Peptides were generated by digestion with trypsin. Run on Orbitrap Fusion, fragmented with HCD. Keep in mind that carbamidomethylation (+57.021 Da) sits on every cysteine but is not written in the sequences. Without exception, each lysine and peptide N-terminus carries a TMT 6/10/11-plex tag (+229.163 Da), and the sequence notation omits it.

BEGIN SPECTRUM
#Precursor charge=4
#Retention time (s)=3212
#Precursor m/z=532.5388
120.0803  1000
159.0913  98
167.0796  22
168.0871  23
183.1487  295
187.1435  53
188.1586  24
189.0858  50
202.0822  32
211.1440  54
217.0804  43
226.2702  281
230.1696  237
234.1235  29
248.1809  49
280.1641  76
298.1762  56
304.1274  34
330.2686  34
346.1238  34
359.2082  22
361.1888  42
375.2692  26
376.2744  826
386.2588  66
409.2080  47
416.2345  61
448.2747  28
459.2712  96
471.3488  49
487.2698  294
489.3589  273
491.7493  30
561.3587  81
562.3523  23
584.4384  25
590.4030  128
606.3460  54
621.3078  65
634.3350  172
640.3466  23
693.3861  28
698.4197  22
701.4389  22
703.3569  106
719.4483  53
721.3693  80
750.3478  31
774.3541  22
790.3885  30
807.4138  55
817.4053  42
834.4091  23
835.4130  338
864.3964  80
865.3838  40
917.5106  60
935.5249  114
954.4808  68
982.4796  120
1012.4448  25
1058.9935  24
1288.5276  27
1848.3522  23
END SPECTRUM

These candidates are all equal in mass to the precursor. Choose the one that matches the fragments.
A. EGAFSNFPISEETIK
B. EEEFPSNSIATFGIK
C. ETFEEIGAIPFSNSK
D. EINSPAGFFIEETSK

Choose A, EGAFSNFPISEETIK.

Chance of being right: 99%
Marked peaks: 120.0803: immonium F, 183.1487: PI-CO internal, 189.0858: SE-CO internal, 202.0822: SN internal, 211.1440: PI internal, 217.0804: SE internal, 230.1696: intact tag, 280.1641: PIS-H2O internal, 298.1762: PIS internal, 346.1238: SEE internal, 359.2082: b1, 376.2744: y1, 416.2345: b2, 459.2712: a3, 471.3488: y2-H2O, 487.2698: b3, 489.3589: y2, 590.4030: y3, 606.3460: a4, 634.3350: b4, 701.4389: y4-H2O, 703.3569: b5-H2O, 719.4483: y4, 721.3693: b5, 807.4138: a6, 817.4053: b6-H2O, 835.4130: b6, 917.5106: y6-H2O, 935.5249: y6, 954.4808: a7, 982.4796: b7